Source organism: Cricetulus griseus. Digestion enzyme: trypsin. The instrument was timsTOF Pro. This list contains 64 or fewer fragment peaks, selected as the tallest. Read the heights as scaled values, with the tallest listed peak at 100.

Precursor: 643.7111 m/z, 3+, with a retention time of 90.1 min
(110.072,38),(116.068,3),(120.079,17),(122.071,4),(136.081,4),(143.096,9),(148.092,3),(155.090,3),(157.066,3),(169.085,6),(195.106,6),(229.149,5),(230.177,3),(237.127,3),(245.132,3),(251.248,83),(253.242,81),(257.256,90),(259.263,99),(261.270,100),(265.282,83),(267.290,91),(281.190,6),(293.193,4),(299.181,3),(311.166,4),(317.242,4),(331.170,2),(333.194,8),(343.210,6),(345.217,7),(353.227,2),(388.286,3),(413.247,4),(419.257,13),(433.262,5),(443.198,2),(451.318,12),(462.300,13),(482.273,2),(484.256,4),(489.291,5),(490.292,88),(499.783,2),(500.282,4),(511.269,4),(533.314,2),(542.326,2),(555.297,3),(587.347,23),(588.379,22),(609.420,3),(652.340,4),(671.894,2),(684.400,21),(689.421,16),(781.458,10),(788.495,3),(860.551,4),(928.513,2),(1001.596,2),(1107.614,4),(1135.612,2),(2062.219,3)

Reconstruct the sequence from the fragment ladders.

The precursor ion at m/z 643.7111 carries charge 3+, so its neutral mass is 1928.111 Da.

The y ions, taken from the C-terminus, build up from water plus a proton (19.018):
y1 451.318: +432.300 = K(+304.21)
y2 588.379: +137.061 = H
y3 689.421: +101.042 = T
y4 788.495: +99.074 = V
Last y ion to whole peptide (MH+): 1140.62 = a gap of unknown composition

From the N-terminus, the b series, with one proton (1.007) as its origin:
b1 419.257: +418.250 = N with the terminal +304.21
b2 490.292: +71.035 = A
b3 587.347: +97.055 = P
b4 684.400: +97.053 = P
b5 781.458: +97.058 = P
b6 928.513: +147.055 = F

Across the two ladders, b 928.513 to the complement of y 788.495: 213.12 = a gap that fits G + R, or N + V (order open)

So far the sequence reads [+304.2071]-NAPPPF{213.12}VTHK[+304.2071], with masses in place of the unread parts.

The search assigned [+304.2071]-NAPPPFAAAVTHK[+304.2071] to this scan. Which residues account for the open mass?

213.12 = AAA (calculated 213.111)
Its calculated mass is 1928.113 Da, and the precursor gives 1928.111.

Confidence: secure, 99%
What each peak is: {"Imm-H": 110.072, "Imm-F": 120.079, "y(3)^2": 345.217, "b(1)": 419.257, "y(1)": 451.318, "a(2)": 462.300, "internal PPFAA": 484.256, "b(2)": 490.292, "b(3)": 587.347, "y(2)": 588.379, "y(10)^2": 671.894, "b(4)": 684.400, "y(3)": 689.421, "b(5)": 781.458, "y(4)": 788.495, "b(6)": 928.513}